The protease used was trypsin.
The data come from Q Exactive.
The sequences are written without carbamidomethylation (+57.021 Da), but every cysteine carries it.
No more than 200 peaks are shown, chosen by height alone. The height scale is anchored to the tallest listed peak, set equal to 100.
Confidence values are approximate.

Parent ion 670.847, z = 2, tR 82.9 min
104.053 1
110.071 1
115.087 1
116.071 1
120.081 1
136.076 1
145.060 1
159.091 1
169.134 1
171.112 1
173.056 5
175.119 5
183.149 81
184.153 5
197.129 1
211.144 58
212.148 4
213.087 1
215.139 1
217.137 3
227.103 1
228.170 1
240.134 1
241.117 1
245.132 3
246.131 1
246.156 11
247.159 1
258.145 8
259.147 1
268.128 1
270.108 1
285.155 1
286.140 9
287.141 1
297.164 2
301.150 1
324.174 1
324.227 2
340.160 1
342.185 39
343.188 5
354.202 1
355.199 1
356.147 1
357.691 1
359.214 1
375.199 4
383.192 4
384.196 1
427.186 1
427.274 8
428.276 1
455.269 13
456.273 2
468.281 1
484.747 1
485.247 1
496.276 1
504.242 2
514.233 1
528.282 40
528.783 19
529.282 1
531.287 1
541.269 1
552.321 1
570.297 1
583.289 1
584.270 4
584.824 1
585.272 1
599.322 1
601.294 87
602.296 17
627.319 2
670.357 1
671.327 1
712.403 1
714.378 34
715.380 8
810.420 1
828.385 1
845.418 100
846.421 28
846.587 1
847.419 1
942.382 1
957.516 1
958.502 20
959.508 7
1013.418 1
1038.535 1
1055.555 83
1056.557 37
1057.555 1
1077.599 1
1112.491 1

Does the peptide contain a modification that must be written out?
No modification to report.

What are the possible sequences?
DGIPIMLPEEAR - 99%

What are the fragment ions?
[(104.053, "M immonium"), (145.060, "a2"), (171.112, "internal-GI"), (173.056, "b2"), (175.119, "y1"), (183.149, "internal-IP-CO"), (184.153, "internal-IP-CO 13C"), (211.144, "internal-IP"), (212.148, "internal-IP 13C"), (217.137, "internal-IM-CO"), (227.103, "internal-PE"), (245.132, "internal-IM"), (246.156, "y2"), (247.159, "y2 13C"), (258.145, "a3"), (259.147, "a3 13C"), (268.128, "b3-H2O"), (286.140, "b3"), (287.141, "b3 13C"), (324.227, "internal-IPI"), (342.185, "internal-PIM"), (343.188, "internal-PIM 13C"), (355.199, "a4"), (356.147, "internal-PEE"), (357.691, "y6^2+"), (375.199, "y3"), (383.192, "b4"), (384.196, "b4 13C"), (455.269, "internal-IPIM"), (456.273, "internal-IPIM 13C"), (468.281, "a5"), (496.276, "b5"), (504.242, "y4"), (528.282, "y9^2+"), (528.783, "y9^2+ 13C"), (529.282, "y9^2+ 13C2"), (552.321, "internal-PIMLP"), (583.289, "y5-H2O"), (584.270, "y5-NH3"), (584.824, "y10^2+"), (585.272, "y5-NH3 13C"), (599.322, "a6"), (601.294, "y5"), (602.296, "y5 13C"), (627.319, "b6"), (714.378, "y6"), (715.380, "y6 13C"), (828.385, "y7-NH3"), (845.418, "y7"), (846.421, "y7 13C"), (847.419, "y7 13C2"), (958.502, "y8"), (959.508, "y8 13C"), (1038.535, "y9-NH3"), (1055.555, "y9"), (1056.557, "y9 13C"), (1057.555, "y9 13C2")]

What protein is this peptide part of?
UPF0434 protein LMG27198_17930 (LMG27198_17930, A0A9W6GTL9, Methylocystis echinoides), residues 61 to 72; number of other genes with the same peptide: 1.

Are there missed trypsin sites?
No missed cleavages.

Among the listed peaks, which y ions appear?
y1, y2, y3, y4, y5, y6, y7, y8, y9 and y10.

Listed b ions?
b2, b3, b4, b5 and b6.